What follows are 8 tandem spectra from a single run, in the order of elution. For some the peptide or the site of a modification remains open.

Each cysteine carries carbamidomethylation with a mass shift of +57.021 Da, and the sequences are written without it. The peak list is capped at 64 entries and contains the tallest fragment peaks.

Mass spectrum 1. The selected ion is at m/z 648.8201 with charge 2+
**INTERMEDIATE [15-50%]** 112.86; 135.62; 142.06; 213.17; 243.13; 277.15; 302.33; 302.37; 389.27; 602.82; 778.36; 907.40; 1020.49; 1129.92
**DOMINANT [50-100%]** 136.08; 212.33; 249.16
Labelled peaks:
778.36 y(7)
907.40 y(8) +E
1020.49 y(9) +L
277.15 b(2) +YL
249.16 a(2)
243.13 int. LE
136.08 Imm-Y
Top candidate: YLLEASEESQK 0.90
Protein match: [Pyruvate dehydrogenase (acetyl-transferring)] kinase 2, mitochondrial (PKP2, P53170)

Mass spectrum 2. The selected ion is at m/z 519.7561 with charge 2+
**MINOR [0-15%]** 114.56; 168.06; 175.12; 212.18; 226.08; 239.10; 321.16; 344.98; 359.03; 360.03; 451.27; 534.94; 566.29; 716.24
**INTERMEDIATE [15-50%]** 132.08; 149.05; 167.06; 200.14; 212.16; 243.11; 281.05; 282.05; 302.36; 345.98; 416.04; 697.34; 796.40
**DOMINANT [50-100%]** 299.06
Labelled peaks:
175.12 y(1) +R
451.27 y(3) +LY
566.29 y(4) +D
697.34 y(5) +M
796.40 y(6) +V
243.11 b(2) +NQ
321.16 y(2)-NH3
226.08 b(2)-NH3
Top candidate: NQVMDLYR 0.99
Protein match: UPF0744 protein YSC83 (YSC83, P32792)

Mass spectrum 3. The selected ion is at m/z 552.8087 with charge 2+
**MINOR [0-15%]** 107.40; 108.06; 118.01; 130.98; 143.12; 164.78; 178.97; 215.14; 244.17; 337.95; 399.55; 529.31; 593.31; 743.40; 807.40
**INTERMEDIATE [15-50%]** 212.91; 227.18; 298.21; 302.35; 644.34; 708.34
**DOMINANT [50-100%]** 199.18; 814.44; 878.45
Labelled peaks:
593.31 y(5)
708.34 y(6) +D
807.40 y(7) +V
878.45 y(8) +A
227.18 b(2) +LI
298.21 b(3) +A
529.31 y(5)-CH4SO
644.34 y(6)-CH4SO
743.40 y(7)-CH4SO
814.44 y(8)-CH4SO
199.18 a(2)
215.14 int. TI
Top candidate: LIAVDTIGM[+15.9949]R 0.90
Protein match: DNA-directed RNA polymerase, mitochondrial (RPO41, P13433)

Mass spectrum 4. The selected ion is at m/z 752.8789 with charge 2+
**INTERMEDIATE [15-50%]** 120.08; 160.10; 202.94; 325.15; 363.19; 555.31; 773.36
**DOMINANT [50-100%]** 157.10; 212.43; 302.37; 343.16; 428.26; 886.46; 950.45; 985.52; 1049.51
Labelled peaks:
950.45 y(9)
1049.51 y(10) +V
343.16 b(4)
555.31 b(6) +IV
773.36 y(8)-CH4SO
985.52 y(10)-CH4SO
325.15 b(4)-H2O
157.10 a(2)
Top candidate: SPTGIVLM[+15.9949]NMGGPSK 0.35 or SPTGIVLMNM[+15.9949]GGPSK 0.25
Localization is not certain.

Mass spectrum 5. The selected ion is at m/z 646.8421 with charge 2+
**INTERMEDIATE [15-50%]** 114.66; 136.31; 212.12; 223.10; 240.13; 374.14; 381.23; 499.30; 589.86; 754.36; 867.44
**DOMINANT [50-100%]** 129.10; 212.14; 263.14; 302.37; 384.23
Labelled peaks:
754.36 y(6)
867.44 y(7) +I
240.13 b(2) +[-17.0265]-QK
129.10 y(1)-H2O
212.14 a(2)
Top candidate: [-17.0265]-QKSVIDVYTEK 0.90
Protein match: 2-oxoglutarate dehydrogenase, mitochondrial (KGD1, P20967)

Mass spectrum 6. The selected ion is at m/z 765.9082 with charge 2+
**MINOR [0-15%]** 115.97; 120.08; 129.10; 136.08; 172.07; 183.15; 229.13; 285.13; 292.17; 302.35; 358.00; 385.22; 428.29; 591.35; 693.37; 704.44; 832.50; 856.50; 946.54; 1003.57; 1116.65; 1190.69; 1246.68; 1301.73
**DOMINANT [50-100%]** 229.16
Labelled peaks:
856.50 y(8)
1246.68 y(11) +YNL
285.13 b(2) +FH
120.08 Imm-F
136.08 Imm-Y
Top candidate: FHYNLPIALEASR 0.60

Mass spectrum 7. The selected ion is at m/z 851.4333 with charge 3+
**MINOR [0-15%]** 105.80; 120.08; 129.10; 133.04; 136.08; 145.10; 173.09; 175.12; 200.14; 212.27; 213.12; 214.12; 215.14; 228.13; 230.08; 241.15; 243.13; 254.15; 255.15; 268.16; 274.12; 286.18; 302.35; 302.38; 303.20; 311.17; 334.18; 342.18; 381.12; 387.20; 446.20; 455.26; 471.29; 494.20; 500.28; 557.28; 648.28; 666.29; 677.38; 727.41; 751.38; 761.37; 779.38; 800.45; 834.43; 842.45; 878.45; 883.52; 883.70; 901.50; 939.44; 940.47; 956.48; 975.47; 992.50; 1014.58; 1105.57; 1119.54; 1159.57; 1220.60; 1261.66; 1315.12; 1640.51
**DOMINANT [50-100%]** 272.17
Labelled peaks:
175.12 y(1) +R
272.17 y(2) +P
387.20 y(3) +D
500.28 y(4) +I
727.41 y(6) +NL
842.45 y(7) +D
956.48 y(8) +N
1119.54 y(9) +Y
1220.60 y(10) +T
173.09 b(2) +TA
286.18 b(3) +L
446.20 b(4) +C
666.29 b(6) +YG
779.38 b(7) +L
878.45 b(8) +V
992.50 b(9) +N
1105.57 b(10) +I
255.15 y(2)-NH3
939.44 y(8)-NH3
268.16 b(3)-H2O
648.28 b(6)-H2O
761.37 b(7)-H2O
975.47 b(9)-NH3
145.10 a(2)
751.38 a(7)
200.14 int. NI-CO
214.12 int. VN
215.14 int. LT
228.13 int. NI
230.08 int. ND
274.12 int. LC
334.18 int. YGL
342.18 int. NIN
381.12 int. CYG
455.26 int. NINL
133.04 Imm-C(cam)
136.08 Imm-Y
Top candidate: TALCYGLVNINLTYNDNLIDPR 0.99
Protein match: Large ribosomal subunit protein mL38 (MRPL35, Q06678)

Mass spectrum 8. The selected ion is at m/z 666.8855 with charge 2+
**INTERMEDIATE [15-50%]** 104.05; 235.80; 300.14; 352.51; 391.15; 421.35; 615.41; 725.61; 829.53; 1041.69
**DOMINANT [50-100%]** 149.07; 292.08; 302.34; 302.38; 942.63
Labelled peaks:
615.41 y(5)
829.53 y(7) +TI
942.63 y(8) +I
1041.69 y(9) +V
292.08 b(2) +MC
391.15 b(3) +V
104.05 Imm-M
Top candidate: MCVITILELLK 0.90
Protein match: DNA-directed RNA polymerase, mitochondrial (RPO41, P13433)

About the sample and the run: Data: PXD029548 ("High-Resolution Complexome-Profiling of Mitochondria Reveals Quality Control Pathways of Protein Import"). Taxon: Saccharomyces cerevisiae. Mitochondria (1 mg) isolated by differential centrifugation, solubilised in 1% digitonin, separated by blue native gradient PAGE, cryo-sliced (300 µm); slices digested and analysed by LC-MS/MS on an Orbitrap Exploris 480. Conditions of this sample: material: isolated mitochondria; extract: digitonin-solubilised protein complexes, blue native gel slice; fraction: gel slice 113. The proteins were cleaved with trypsin. Which instrument? Orbitrap Exploris 480.